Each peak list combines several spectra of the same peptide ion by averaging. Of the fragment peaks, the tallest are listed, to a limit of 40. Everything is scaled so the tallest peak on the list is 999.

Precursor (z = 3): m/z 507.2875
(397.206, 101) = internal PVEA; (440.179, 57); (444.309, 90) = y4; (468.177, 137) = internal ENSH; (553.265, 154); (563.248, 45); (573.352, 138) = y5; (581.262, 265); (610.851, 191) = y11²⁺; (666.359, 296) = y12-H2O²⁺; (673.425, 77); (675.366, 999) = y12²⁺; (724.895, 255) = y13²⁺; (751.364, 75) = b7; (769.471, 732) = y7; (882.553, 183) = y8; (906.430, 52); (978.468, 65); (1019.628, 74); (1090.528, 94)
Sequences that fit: {"AVENSHLPVEALLK": "high, 99%"}
Mods: none | Formula: C68H114N18O21 | Calculated monoisotopic mass: 1518.8406 Da

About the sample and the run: Sampled organism(s): Zea mays. Acquired with CID fragmentation.